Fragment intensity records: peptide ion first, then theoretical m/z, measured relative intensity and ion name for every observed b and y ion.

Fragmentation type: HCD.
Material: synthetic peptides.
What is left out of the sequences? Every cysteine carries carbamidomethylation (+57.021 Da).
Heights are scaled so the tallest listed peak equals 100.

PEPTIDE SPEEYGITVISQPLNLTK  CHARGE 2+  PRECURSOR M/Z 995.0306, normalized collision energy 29
147.113 <4%> <y1+>
185.092 <19%> <b2+>
248.160 <13%> <y2+>
314.135 <33%> <b3+>
361.245 <9%> <y3+>
443.177 <62%> <b4+>
475.287 <17%> <y4+>
588.372 <3%> <y5+>
606.241 <26%> <b5+>
663.262 <31%> <b6+>
685.424 <100%> <y6+>
776.346 <28%> <b7+>
813.483 <8%> <y7+>
877.394 <11%> <b8+>
900.515 <53%> <y8+>
951.515 <2%> <y17++>
976.462 <9%> <b9+>
1013.599 <58%> <y9+>
1089.546 <7%> <b10+>
1112.667 <27%> <y10+>
1176.578 <2%> <b11+>
1213.715 <73%> <y11+>
1304.637 <3%> <b12+>
1326.799 <11%> <y12+>
1383.821 <39%> <y13+>
1546.884 <15%> <y14+>
1675.927 <4%> <y15+>
1804.969 <2%> <y16+>

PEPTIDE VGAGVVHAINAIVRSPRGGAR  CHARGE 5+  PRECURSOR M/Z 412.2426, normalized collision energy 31
157.097 <7%> <b2+>
175.119 <3%> <y1+>
228.134 <5%> <b3+>
285.156 <10%> <b4+>
350.696 <2%> <y7++>
360.199 <1%> <y4+>
384.224 <2%> <b5+>
418.578 <3%> <y12+++>
456.272 <14%> <y13+++>
478.281 <1%> <y9++>
479.951 <61%> <y14+++>
525.638 <100%> <y15+++>
558.661 <64%> <y16+++>
570.341 <2%> <y11++>
591.683 <5%> <y17+++>
601.356 <3%> <b13++>
610.690 <24%> <y18+++>
627.363 <4%> <y12++>
683.905 <5%> <y13++>
719.423 <11%> <y14++>
787.953 <2%> <y15++>

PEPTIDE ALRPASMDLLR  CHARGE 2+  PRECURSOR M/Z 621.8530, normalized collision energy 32
175.119 <50%> <y1+>
185.128 <13%> <b2+>
288.203 <2%> <y2+>
341.230 <50%> <b3+>
401.287 <79%> <y3+>
421.713 <5%> <b8++>
451.742 <13%> <y8++>
478.255 <2%> <b9++>
516.314 <3%> <y4+>
529.792 <8%> <y9++>
647.354 <2%> <y5+>
734.387 <9%> <y6+>
805.424 <6%> <y7+>
842.419 <98%> <b8+>
902.476 <100%> <y8+>
955.503 <30%> <b9+>
1068.587 <24%> <b10+>

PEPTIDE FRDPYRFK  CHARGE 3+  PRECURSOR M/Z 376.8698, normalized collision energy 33
147.113 <20%> <y1+>
210.106 <9%> <b3++>
294.181 <9%> <y2+>
304.177 <25%> <b2+>
307.176 <1%> <y4++>
355.703 <27%> <y5++>
418.214 <20%> <b6++>
419.204 <100%> <b3+>
450.282 <22%> <y3+>
491.267 <3%> <y7++>
516.257 <7%> <b4+>
613.346 <66%> <y4+>
679.320 <6%> <b5+>
710.398 <5%> <y5+>

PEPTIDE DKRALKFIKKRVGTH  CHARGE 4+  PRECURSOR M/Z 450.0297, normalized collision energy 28
156.077 <56%> <y1+>
292.679 <9%> <b5++>
313.535 <5%> <y8+++>
349.209 <9%> <y6++>
356.727 <79%> <b6++>
362.557 <53%> <y9+++>
405.256 <16%> <y10+++>
413.256 <47%> <y7++>
430.261 <37%> <b7++>
442.950 <5%> <y11+++>
462.302 <7%> <b11+++>
466.630 <2%> <y12+++>
469.798 <60%> <y8++>
471.267 <5%> <b4+>
486.803 <12%> <b8++>
518.663 <12%> <y13+++>
543.333 <100%> <y9++>
548.014 <40%> <b14+++>
550.851 <5%> <b9++>
584.352 <23%> <b5+>
607.380 <16%> <y10++>
697.410 <7%> <y6+>
712.446 <16%> <b6+>
825.505 <5%> <y7+>

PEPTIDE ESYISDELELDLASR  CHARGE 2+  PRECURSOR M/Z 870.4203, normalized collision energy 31
175.119 <7%> <y1+>
217.082 <9%> <b2+>
262.151 <6%> <y2+>
333.188 <7%> <y3+>
380.145 <17%> <b3+>
446.272 <22%> <y4+>
493.229 <3%> <b4+>
561.299 <13%> <y5+>
674.383 <18%> <y6+>
803.426 <29%> <y7+>
916.510 <25%> <y8+>
1045.552 <20%> <y9+>
1160.579 <26%> <y10+>
1247.611 <100%> <y11+>
1360.695 <18%> <y12+>

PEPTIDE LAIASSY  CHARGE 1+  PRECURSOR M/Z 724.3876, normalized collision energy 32
182.081 <23%> <y1+>
185.128 <100%> <b2+>
269.113 <44%> <y2+>
298.213 <90%> <b3+>
356.145 <12%> <y3+>
369.250 <24%> <b4+>
427.182 <7%> <y4+>
456.282 <5%> <b5+>
540.266 <5%> <y5+>
543.314 <2%> <b6+>

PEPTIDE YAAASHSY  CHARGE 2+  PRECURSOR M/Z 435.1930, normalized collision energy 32
182.081 <21%> <y1+>
235.108 <90%> <b2+>
269.113 <15%> <y2+>
306.145 <7%> <b3+>
406.172 <78%> <y3+>
493.204 <45%> <y4+>
564.241 <36%> <y5+>
635.278 <100%> <y6+>
688.305 <18%> <b7+>
706.315 <62%> <y7+>

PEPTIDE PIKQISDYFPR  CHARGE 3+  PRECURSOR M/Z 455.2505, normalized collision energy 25
175.119 <8%> <y1+>
210.124 <4%> <y3++>
211.144 <12%> <b2+>
272.172 <62%> <y2+>
290.694 <17%> <b5++>
291.655 <12%> <y4++>
334.211 <17%> <b6++>
339.239 <8%> <b3+>
391.724 <50%> <b7++>
419.240 <75%> <y3+>
467.298 <17%> <b4+>
473.256 <8%> <b8++>
577.304 <83%> <y9++>
580.382 <8%> <b5+>
582.303 <100%> <y4+>
633.846 <46%> <y10++>
667.414 <4%> <b6+>
697.330 <88%> <y5+>
782.441 <12%> <b7+>
784.362 <62%> <y6+>
897.446 <12%> <y7+>
945.504 <8%> <b8+>
1025.505 <12%> <y8+>